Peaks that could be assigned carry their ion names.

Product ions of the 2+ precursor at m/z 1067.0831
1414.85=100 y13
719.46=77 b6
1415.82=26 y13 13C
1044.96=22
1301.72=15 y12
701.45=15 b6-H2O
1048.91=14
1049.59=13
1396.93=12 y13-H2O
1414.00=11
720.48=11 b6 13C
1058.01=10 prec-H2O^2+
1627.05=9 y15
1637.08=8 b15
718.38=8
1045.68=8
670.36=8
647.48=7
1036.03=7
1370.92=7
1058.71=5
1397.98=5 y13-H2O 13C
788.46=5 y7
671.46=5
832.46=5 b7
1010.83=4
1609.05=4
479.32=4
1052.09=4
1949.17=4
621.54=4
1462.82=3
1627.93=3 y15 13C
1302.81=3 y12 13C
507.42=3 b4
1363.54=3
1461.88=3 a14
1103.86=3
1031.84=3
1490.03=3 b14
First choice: R[Label:13C(6)15N(4)]LNLPDLPTTTIGSFPQSR[Label:13C(6)15N(4)] 99%
Mods: a heavy SILAC label on R1 and a heavy SILAC label on R19; Theoretical neutral mass: 2132.1493 Da; Precursor mass error: +1.1 ppm; Explained intensity: 68%; Backbone bonds with an ion: 6 of 18; Taxon: Staphylococcus aureus; Observed mass: 2132.152 Da; Residues the ladder does not order: R1-L4, P5-D6, P8-I12, G13-S14, P16-R19

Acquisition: The biological material was derived from Staphylococcus aureus subsp. aureus str. Newman. Protease used: trypsin. Fragmentation used: CID. Fragment masses are of low resolution, good to about 0.5 m/z.